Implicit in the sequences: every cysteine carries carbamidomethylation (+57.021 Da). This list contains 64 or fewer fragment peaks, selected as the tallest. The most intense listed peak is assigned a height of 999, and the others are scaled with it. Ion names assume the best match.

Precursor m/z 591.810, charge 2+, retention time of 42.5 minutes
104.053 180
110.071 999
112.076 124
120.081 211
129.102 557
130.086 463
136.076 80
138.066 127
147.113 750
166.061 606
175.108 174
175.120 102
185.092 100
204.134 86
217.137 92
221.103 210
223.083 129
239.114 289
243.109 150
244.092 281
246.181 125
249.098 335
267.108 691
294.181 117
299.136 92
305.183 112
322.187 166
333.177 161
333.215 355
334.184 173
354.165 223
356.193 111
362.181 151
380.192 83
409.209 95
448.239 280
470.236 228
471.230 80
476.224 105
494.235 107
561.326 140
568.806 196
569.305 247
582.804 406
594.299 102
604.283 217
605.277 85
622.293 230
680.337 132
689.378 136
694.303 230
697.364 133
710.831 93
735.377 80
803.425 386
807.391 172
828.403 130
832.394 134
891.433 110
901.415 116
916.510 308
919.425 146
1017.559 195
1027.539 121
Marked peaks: Imm-H at 110.071, y1 at 147.113, b2 at 267.108, b1 at 166.061, y1-H2O at 129.102, y1-NH3 at 130.086, parent-H2O++ at 582.804, y7 at 803.425, y3 at 333.215, b2-H2O at 249.098, y8 at 916.510, a2 at 239.114, y4 at 448.239, b5 at 622.293, b5-H2O at 604.283, y9 at 1017.559, b3-H2O at 362.181, int NQ at 243.109, b8-H2O at 919.425, y5 at 561.326, y6 at 689.378, b7-H2O at 832.394, a1 at 138.066, y2 at 246.181, int LNQ at 356.193, b4 at 494.235, b4-H2O at 476.224, a5 at 594.299, b3 at 380.192, b6 at 735.377
Best hit: [Formyl]-HTLNQIDSVK
Match confidence: 90%
Modifications: formylation on the N-terminus
Elemental formula: C50H83N15O18
Monoisotopic mass: 1181.6041 Da
Explained intensity: 64%
Backbone bonds with an ion: 9 of 9
Protein: Alpha-2-HS-glycoprotein (AHSG, P12763)
Position in protein: 58-67
Species: Bos taurus
Order taken from the database: none

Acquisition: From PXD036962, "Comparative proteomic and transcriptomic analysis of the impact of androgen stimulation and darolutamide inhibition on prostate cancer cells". In terms of species, the sample is from Homo sapiens. Protein digestion was performed with trypsin. Mass spectrometer Q Exactive Plus, fragmentation HCD.